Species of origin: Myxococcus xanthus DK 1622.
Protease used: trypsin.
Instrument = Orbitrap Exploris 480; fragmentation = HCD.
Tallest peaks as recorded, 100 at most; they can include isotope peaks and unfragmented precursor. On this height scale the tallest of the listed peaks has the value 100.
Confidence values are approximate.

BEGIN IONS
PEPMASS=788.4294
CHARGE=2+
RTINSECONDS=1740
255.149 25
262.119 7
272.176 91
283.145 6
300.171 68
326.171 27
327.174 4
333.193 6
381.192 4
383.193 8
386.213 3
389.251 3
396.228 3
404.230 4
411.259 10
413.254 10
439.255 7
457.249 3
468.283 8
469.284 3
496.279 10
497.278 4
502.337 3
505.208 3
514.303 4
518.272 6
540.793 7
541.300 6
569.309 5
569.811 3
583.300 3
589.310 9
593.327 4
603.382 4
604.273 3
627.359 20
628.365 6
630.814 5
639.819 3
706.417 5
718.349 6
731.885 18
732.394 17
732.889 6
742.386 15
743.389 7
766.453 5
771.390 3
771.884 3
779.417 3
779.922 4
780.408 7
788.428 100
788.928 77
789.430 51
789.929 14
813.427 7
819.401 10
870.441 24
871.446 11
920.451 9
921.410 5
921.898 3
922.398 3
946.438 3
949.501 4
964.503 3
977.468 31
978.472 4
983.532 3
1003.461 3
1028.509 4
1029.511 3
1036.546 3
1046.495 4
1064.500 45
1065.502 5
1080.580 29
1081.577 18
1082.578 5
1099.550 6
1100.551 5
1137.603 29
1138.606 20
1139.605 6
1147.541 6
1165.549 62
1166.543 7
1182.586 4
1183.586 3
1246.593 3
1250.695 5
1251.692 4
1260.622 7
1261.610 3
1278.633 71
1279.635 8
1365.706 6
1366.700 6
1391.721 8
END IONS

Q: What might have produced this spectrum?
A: LPDLGPIGAN(+0.98)GLANPR [0.99]

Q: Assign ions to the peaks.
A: 255.149 is y2-NH3, 272.176 is y2, 326.171 is b3, 327.174 is b3 M+1, 383.193 is int. PDLG, 386.213 is y3, 411.259 is a4, 439.255 is b4, 457.249 is y4, 468.283 is a5, 469.284 is a5 M+1, 496.279 is b5, 540.793 is y11++, 569.309 is y12++, 569.811 is y12++ M+1, 593.327 is b6, 627.359 is y6, 628.365 is y6 M+1, 706.417 is b7, 731.885 is y15++, 732.394 is y15++ M+1, 732.889 is y15++ M+2, 742.386 is y7, 743.389 is y7 M+1, 779.417 is p-H2O++, 779.922 is p-NH3++, 788.428 is p++, 788.928 is p++ M+1, 789.430 is p++ M+2, 789.929 is p++ M+3, 813.427 is y8, 870.441 is y9, 871.446 is y9 M+1, 949.501 is b10, 983.532 is y10, 1080.580 is y11, 1081.577 is y11 M+1, 1082.578 is y11 M+2, 1137.603 is y12, 1138.606 is y12 M+1, 1139.605 is y12 M+2, 1250.695 is y13, 1251.692 is y13 M+1, 1365.706 is y14, 1366.700 is y14 M+1

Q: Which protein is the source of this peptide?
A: Homogentisate 1,2-dioxygenase (hmgA, Q1D8L9), residues 215 to 230.

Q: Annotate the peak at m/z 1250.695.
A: The signal at m/z 1250.695 corresponds to y13, namely the last 13 residues (LGPIGANGLANPR), charge 1+.